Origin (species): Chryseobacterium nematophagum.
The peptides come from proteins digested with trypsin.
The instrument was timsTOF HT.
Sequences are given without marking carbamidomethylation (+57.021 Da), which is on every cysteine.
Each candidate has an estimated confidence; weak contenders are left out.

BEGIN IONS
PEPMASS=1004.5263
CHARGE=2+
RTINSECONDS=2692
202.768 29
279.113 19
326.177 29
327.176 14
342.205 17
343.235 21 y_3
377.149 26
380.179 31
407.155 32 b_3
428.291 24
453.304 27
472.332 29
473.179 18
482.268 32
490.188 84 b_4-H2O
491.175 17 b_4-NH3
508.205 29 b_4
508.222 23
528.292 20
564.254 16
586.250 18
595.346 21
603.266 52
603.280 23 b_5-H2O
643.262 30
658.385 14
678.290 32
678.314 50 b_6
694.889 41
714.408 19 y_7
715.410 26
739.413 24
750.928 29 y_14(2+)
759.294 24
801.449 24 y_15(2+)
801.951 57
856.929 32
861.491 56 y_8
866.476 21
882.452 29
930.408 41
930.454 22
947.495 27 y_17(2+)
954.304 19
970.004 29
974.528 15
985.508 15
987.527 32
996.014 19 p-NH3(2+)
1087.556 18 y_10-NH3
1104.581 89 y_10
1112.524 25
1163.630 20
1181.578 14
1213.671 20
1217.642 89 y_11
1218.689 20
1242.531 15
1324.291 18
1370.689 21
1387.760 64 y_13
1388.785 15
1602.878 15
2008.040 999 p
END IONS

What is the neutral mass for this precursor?
2007.038 Da, from (m/z − 1.00728) × 2.

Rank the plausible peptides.
NYETIGILENFGGQ[Deamidated]KPVK
Posterior probability: 95%

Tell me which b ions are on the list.
b3, b4 and b6.

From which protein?
GLPGLI family protein (D1632_03885, A0A3M7LGK6), residues 189 to 206 (not unique: other genes encoding it, 1).

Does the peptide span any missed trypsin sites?
Zero missed sites.

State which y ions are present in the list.
y3, y7, y8, y10, y11, y13, y14, y15 and y17.